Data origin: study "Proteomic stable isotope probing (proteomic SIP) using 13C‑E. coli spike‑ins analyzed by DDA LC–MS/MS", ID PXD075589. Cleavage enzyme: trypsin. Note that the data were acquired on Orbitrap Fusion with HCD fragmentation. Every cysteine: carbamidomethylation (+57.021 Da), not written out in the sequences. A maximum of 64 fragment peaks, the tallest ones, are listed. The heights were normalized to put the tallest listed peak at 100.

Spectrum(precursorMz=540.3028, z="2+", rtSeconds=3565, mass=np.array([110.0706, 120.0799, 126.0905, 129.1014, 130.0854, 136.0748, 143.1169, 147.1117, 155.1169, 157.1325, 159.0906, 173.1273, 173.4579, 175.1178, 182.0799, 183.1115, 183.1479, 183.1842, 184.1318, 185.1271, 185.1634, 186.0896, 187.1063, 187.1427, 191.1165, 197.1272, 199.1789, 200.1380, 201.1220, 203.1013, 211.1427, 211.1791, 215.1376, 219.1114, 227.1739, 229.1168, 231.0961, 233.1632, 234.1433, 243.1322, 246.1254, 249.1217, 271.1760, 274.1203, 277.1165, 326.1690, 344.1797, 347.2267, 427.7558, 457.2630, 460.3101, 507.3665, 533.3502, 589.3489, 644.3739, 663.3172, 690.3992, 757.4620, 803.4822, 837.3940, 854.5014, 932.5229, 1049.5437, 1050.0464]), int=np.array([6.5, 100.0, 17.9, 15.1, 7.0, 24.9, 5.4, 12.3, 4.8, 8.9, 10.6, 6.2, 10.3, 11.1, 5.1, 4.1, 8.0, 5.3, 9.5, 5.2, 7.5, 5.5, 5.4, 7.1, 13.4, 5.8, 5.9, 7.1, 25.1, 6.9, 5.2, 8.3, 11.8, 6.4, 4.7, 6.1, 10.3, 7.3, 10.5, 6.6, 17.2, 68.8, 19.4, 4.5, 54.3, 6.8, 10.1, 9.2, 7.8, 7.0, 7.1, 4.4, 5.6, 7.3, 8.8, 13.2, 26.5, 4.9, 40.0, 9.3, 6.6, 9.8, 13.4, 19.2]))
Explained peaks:
imm(F) 120.0799
y1-H2O 129.1014
y1-NH3 130.0854
y1 147.1117
LS-CO internal 173.1273
LS-H2O internal 183.1115
IT-CO internal 187.1427
IT-H2O internal 197.1272
IL-CO internal 199.1789
LS internal 201.1220
TE-CO internal 203.1013
IT internal 215.1376
IL internal 227.1739
TE internal 231.0961
y2 234.1433
EI internal 243.1322
a2 249.1217
b2 277.1165
EIT-H2O internal 326.1690
EIT internal 344.1797
y3 347.2267
ITEI internal 457.2630
y4 460.3101
y5 589.3489
y6 690.3992
y7 803.4822
y8 932.5229
ID: FEITEILSK
Confidence: 99%
Mods: none
Formula: C50H82N10O16
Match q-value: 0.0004
Precursor neutral mass: 1078.591 Da
Residues the ladder does not order: none